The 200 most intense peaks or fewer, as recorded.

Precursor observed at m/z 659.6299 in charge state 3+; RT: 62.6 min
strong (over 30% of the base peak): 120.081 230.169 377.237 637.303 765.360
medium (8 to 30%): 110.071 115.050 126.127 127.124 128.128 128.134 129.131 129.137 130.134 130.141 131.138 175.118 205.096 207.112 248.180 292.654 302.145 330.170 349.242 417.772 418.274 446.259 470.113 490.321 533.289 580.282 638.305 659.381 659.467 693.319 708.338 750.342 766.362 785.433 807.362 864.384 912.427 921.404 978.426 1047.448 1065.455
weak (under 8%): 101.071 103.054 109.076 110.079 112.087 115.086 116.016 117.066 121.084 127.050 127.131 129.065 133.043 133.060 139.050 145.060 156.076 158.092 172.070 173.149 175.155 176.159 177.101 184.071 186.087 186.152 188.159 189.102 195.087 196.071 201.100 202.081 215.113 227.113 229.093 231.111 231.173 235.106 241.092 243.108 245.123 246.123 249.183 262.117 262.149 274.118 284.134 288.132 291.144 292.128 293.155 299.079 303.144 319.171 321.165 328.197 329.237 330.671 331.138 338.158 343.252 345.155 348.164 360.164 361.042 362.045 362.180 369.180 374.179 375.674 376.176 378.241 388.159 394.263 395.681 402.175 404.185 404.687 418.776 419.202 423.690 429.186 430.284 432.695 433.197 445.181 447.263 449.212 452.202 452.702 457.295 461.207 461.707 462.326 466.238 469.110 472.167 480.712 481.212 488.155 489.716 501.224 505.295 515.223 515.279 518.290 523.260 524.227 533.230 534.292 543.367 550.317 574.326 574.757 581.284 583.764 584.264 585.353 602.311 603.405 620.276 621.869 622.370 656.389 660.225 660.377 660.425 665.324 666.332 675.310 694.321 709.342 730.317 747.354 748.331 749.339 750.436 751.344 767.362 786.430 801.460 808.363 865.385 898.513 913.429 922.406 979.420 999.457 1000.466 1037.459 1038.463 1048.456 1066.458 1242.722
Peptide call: [+229.1629]-FS[-18.0106]SC[+57.0215]GGGGGSFGAGGGFGSR, probability 75%; [+229.1629]-FSS[-18.0106]C[+57.0215]GGGGGSFGAGGGFGSR, probability 15%
The fragments leave the site open.
Species: Homo sapiens | Observed mass: 1975.868 Da
Explained peaks (best match):
mz,ion
101.071,int(GA-28)
112.087,Imm-R-17
115.050,int(GG)
117.066,int(GS-28)
120.081,Imm-F
121.084,Imm-F 13C
126.127,tag reporter
127.050,int(GS-18)
127.124,tag reporter
127.131,tag reporter
128.128,tag reporter
128.134,tag reporter
129.065,int(GA)
129.131,tag reporter
129.137,tag reporter
130.134,tag reporter
130.141,tag reporter
131.138,tag reporter
133.043,Imm-C(cam)
145.060,int(GS)
158.092,y1-17
172.070,int(GGG)
175.118,y1
177.101,int(FG-28)
184.071,int(GGS-18)
186.087,int(GAG)
202.081,int(GGS)
205.096,int(FG)
207.112,int(SF-28)
229.093,int(GGGG)
230.169,tag ion
231.173,tag ion 13C
235.106,int(SF)
243.108,int(GAGG)
245.123,y2-17
262.117,int(GGF)
262.149,y2
274.118,int(GSF-18)
292.128,int(GSF)
302.145,y3-17
319.171,y3
349.242,a1
374.179,y9-18^2+
377.237,b1
378.241,b1 13C
446.259,b2
447.263,b2 13C
449.212,y4-17
466.238,y4
505.295,a3
515.279,b3-18
523.260,y5
533.289,b3
534.292,b3 13C
580.282,y6
581.284,y6 13C
620.276,y7-17
637.303,y7
638.305,y7 13C
665.324,a4
666.332,a4 13C
675.310,b4-18
693.319,b4
694.321,b4 13C
708.338,y8
709.342,y8 13C
747.354,y9-18
748.331,y9-17
749.339,y9-17 13C
750.342,b5
751.344,b5 13C
765.360,y9
766.362,y9 13C
767.362,y9 13C2
807.362,b6
808.363,b6 13C
864.384,b7
865.385,b7 13C
912.427,y10
913.429,y10 13C
921.404,b8
922.406,b8 13C
978.426,b9
979.420,b9 13C
999.457,y11
1000.466,y11 13C
1037.459,a10
1038.463,y12-18
1047.448,b10-18
1048.456,b10-18 13C
1065.455,b10
1066.458,b10 13C

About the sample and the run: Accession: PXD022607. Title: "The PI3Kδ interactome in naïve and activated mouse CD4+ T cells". The origin of the sample is Mus musculus. The sample: material: CD4+ T cell blasts; extract: streptavidin affinity purification; mixed: p110δ-AviTag vs control pull-down, unstimulated vs TCR-stimulated. Proteolysis was carried out with trypsin. Peptides were fragmented with HCD and the spectra were recorded on Q Exactive Plus.